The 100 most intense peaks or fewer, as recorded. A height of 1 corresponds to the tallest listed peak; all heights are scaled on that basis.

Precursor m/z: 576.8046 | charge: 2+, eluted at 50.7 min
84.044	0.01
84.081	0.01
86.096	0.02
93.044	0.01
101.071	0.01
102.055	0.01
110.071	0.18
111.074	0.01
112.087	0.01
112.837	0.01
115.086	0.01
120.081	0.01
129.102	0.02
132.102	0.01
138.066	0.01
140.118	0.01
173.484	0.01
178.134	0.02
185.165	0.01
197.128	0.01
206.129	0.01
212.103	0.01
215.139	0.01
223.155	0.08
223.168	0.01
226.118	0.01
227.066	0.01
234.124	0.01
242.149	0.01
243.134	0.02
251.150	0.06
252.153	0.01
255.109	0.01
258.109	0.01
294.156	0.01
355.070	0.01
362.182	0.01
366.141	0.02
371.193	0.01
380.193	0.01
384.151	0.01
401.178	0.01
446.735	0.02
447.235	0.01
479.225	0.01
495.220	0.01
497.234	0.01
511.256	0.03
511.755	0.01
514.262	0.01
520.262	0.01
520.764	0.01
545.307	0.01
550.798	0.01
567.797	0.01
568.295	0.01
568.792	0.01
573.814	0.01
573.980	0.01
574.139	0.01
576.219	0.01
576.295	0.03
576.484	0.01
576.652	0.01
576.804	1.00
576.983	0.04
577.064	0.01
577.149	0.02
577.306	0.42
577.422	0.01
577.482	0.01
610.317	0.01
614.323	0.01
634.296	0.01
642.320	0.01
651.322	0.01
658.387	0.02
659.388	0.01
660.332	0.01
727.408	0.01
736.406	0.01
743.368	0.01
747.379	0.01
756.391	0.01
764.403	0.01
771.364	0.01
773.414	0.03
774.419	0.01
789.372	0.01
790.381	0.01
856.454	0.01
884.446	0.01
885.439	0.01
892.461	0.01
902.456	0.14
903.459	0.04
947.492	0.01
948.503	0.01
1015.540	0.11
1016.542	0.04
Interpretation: HLEDRLQEL (0.99)
Mods: none | Calculated monoisotopic mass: 1151.5935 Da | Mass error: +1.0 ppm | Bond coverage: 8 of 8 | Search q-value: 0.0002
Peak labels: 84.044 [E-H2O immonium] | 86.096 [L/I immonium] | 101.071 [Q immonium] | 102.055 [E immonium] | 110.071 [H immonium] | 111.074 [H immonium isotope] | 112.087 [R-NH3 immonium] | 132.102 [y1] | 223.155 [a2] | 242.149 [int. LQ] | 243.134 [y2-H2O] | 251.150 [b2] | 252.153 [b2 isotope] | 258.109 [int. QE] | 362.182 [b3-H2O] | 371.193 [y3-H2O] | 380.193 [b3] | 401.178 [int. EDR] | 446.735 [b7++] | 447.235 [b7++ isotope] | 495.220 [b4] | 511.256 [b8++] | 511.755 [b8++ isotope] | 514.262 [int. LEDR] | 567.797 [parent-H2O++] | 568.295 [parent-H2O++ isotope] | 568.792 [parent-H2O++ 2nd isotope] | 576.804 [parent++] | 634.296 [b5-NH3] | 651.322 [b5] | 658.387 [y5] | 659.388 [y5 isotope] | 736.406 [a6] | 747.379 [b6-NH3] | 756.391 [y6-NH3] | 764.403 [b6] | 773.414 [y6] | 774.419 [y6 isotope] | 884.446 [y7-H2O] | 892.461 [b7] | 902.456 [y7] | 903.459 [y7 isotope] | 1015.540 [y8] | 1016.542 [y8 isotope]

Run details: Sample: Homo sapiens. The sample: run type: fraction series; strain: SK-N-MC expressing HLA-A*02:01; material: cells; health: Ewing sarcoma; treatment: interferon gamma; dose: 100 IU/mL; time: 24 h; extract: HLA class I peptides (bb7.2 immunoprecipitation); fraction: 9. Take into account that no protease digestion was applied to these peptides. Acquisition: HCD on Orbitrap Fusion.